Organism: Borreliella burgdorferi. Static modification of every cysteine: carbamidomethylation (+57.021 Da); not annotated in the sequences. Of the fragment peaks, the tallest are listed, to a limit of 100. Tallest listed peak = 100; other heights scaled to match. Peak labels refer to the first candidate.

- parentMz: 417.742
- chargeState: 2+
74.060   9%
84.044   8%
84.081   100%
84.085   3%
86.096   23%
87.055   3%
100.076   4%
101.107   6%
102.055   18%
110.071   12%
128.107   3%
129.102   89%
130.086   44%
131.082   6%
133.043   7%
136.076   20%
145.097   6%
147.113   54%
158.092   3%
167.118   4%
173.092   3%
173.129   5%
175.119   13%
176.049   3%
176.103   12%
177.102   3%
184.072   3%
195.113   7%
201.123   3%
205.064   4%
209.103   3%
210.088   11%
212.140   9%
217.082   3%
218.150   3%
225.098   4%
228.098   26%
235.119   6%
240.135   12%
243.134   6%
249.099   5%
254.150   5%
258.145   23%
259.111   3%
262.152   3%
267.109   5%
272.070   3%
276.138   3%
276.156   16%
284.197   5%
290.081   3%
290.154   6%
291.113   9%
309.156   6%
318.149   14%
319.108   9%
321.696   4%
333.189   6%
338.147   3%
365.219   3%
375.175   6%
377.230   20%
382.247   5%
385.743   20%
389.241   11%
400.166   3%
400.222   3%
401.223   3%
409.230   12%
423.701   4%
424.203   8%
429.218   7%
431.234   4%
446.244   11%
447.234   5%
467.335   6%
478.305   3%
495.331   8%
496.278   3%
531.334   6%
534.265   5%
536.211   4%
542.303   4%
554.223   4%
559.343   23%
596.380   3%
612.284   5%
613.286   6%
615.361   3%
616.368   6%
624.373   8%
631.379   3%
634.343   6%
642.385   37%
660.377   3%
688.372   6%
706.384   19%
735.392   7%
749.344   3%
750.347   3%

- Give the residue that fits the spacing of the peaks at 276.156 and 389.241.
  The residue mass of leucine or isoleucine (L/I) is 113.084, which matches the gap of 113.085.

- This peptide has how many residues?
  The peptide is 7 residues long.

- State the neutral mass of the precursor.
  833.469 Da, where the mass equals 2 times (m/z − 1.00728).

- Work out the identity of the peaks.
  84.044 imm. E-H2O, 84.081 imm. K-NH3, 86.096 imm. L/I, 101.107 a1, 102.055 imm. E, 129.102 y1-H2O, 130.086 y1-NH3, 147.113 y1, 212.140 b2-CH4SO, 258.145 y2-H2O, 259.111 b2-NH3, 276.138 b2, 276.156 y2, 284.197 internal-GLL, 318.149 internal-M(ox)GL, 382.247 b4-CH4SO, 385.743 p-CH4SO 2+, 389.241 y3, 409.230 p-NH3 2+, 429.218 b4-NH3, 431.234 internal-M(ox)GLL, 446.244 b4, 495.331 b5-CH4SO, 542.303 b5-NH3, 624.373 b6-CH4SO, 642.385 y6-CH4SO, 660.377 a6, 688.372 b6, 706.384 y6

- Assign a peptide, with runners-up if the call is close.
  KM(ox)GLLEK
P(correct): 99%

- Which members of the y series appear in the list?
  y1, y2, y3 and y6.

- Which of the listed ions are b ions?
  b2, b4 and b6.

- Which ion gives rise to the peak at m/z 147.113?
  At m/z 147.113 the ion is y1, which denotes the last residue (K), charge 1+.